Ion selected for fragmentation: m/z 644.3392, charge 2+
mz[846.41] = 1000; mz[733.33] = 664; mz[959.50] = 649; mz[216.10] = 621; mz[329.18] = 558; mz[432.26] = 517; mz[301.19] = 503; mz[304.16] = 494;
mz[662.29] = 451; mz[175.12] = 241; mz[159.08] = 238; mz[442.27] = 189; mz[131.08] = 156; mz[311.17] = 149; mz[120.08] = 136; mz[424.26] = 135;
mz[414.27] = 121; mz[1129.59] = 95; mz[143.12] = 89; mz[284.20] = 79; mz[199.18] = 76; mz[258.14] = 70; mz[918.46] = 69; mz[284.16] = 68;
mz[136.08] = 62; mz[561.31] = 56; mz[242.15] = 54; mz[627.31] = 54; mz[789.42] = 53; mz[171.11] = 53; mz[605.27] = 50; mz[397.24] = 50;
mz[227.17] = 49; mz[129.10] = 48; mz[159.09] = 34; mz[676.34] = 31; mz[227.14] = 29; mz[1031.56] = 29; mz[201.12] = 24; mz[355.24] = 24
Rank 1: SAGLIIAGWDER (confident)
PTMs: none
Chemical formula: C57H90N16O18
Calculated monoisotopic mass: 1286.6619 Da
Mass error: +1.5 ppm
Share of listed intensity explained: 84%
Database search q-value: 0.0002
Source protein: Proteasome subunit beta (BJF96_g6430, A0A2J8FPG5)
Protein positions: 124-135
Organism: Verticillium dahliae
Ions assigned:
131.08: a2
143.12: int(GL-CO)
159.08: b2
159.09: immonium W
171.11: int(GL)
175.12: y1
199.18: int(LI-CO)
216.10: b3
227.17: int(LI)
242.15: int(AGL)
284.20: int(GLI)
301.19: a4
304.16: y2
311.17: b4-H2O
329.18: b4
355.24: int(AGLI)
414.27: a5
424.26: b5-H2O
442.27: b5
605.27: y4
662.29: y5
733.33: y6
846.41: y7
959.50: y8
1129.59: y10

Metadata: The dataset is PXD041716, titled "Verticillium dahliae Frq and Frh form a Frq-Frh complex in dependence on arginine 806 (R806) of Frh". In terms of species, the sample is from Verticillium dahliae JR2. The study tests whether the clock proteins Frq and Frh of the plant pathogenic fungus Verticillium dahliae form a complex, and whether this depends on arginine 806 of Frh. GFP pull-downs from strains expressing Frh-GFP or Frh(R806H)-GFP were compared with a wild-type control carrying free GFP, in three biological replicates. Conditions of this sample: strain: JR2; material: mycelium; medium: simulated xylem medium; time: 2 days; extract: GFP pull-down eluate. Digestion: trypsin. Acquisition was done on Q Exactive HF. Fragments with a clear isotope pattern were recalculated as singly charged ions.